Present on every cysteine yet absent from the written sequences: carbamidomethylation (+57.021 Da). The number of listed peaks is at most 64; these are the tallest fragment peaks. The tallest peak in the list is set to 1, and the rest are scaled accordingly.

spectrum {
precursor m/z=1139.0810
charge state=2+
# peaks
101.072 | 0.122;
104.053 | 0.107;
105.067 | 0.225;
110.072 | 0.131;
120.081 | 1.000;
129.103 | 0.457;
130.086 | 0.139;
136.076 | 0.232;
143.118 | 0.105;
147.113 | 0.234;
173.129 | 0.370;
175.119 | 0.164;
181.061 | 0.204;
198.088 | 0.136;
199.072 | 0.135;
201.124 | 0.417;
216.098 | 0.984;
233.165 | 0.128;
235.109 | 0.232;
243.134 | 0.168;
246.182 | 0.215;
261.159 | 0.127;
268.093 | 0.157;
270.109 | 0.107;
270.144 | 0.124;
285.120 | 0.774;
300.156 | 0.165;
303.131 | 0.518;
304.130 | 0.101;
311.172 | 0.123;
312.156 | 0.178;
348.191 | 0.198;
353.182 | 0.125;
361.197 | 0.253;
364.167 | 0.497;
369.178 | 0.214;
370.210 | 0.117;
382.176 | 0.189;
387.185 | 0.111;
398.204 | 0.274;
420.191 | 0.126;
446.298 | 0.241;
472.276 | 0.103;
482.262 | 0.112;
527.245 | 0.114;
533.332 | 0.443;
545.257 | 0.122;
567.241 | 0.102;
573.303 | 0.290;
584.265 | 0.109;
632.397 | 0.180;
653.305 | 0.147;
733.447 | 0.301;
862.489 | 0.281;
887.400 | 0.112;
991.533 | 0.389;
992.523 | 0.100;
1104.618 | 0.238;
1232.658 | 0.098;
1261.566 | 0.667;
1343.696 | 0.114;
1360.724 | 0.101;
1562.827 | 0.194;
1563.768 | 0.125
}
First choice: SQSLEGLSDQQIEETVSSLVK (prob. 99%)
PTMs: none
Theoretical neutral mass: 2276.1384 Da
Precursor error: +4.0 ppm
Matched intensity: 53%
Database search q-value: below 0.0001
Taxon: Neurospora crassa
Order not fixed by the main ion series: S1-Q2, L4-E5, G6-D9, S18-L19
Annotation:
216.10: b2
285.12: b3-H2O
303.13: b3
129.10: y1-H2O
533.33: y5
201.12: int(SL)
991.53: y9
173.13: int(SL-CO)
733.45: y7
862.49: y8
398.20: b4-H2O
446.30: y4
1104.62: y10
147.11: y1
246.18: y2
632.40: y6
243.13: int(LE)
300.16: int(LEG)
130.09: y1-NH3
198.09: b2-H2O
199.07: b2-NH3
101.07: imm. Q
545.26: b5
370.21: int(QQI)
1343.70: y12-NH3
527.25: b5-H2O
387.19: int(SLEG)
584.27: b6-H2O
1360.72: y12

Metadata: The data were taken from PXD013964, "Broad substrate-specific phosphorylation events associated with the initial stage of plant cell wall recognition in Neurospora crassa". Sample from Neurospora crassa. Conditions of this sample: strain: FGSC 2489; genotype: wild type; medium: Vogel's salts, pre-grown on 2% sucrose; treatment: cellobiose; dose: 0.5%; time: 2 minute. The digesting enzyme was trypsin. Instrument used: Q Exactive.